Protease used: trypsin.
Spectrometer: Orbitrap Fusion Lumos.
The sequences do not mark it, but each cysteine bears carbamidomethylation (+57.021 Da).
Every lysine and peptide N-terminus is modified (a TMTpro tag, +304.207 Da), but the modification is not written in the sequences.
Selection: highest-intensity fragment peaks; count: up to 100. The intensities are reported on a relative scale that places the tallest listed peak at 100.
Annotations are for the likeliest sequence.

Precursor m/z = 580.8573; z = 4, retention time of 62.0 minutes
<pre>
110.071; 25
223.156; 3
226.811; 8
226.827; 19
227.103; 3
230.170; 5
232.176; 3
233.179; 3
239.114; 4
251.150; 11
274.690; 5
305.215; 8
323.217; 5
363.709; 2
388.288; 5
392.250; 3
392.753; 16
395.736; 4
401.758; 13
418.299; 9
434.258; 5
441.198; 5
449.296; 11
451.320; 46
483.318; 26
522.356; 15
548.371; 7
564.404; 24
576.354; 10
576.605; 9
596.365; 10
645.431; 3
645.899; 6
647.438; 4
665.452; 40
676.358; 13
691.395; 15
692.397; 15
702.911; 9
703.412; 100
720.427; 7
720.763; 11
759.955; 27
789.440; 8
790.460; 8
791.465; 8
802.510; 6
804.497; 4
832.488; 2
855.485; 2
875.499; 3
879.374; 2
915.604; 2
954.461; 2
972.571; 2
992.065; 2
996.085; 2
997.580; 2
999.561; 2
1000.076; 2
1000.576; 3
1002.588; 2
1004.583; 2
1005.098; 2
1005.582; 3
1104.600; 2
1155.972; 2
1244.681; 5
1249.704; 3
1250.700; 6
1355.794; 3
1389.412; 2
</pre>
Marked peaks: imm. H at 110.071, internal IH-CO at 223.156, internal PQ[Deamidated] at 227.103, internal HT at 239.114, internal IH at 251.150, intact tag at 305.215, y4-H2O 2+ at 392.753, y4 2+ at 401.758, b1 at 434.258, internal PQ[Deamidated]VD at 441.198, y5-H2O 2+ at 449.296, y1 at 451.320, b3 2+ at 483.318, y2 at 564.404, p-H2O 4+ at 576.354, p-NH3 4+ at 576.605, b5 2+ at 596.365, b6 2+ at 645.899, y3-H2O at 647.438, y3 at 665.452, b7 2+ at 703.412, b8 2+ at 759.955, y4 at 802.510, y9 at 1355.794
Leading candidate: EVKPQ[Deamidated]VDIHTLK, fairly confident, 95%
Modified residues: deamidation on Q5
Chemical formula: C87[13C]21H181N19[15N]6O29
Precursor mass error: +0.7 ppm
Backbone bonds with an ion: 9 of 11
Protein's organism: Bdellovibrio bacteriovorus
Neutral mass: 2319.400 Da
Stretches of unproven order: V2-K3, P4-Q5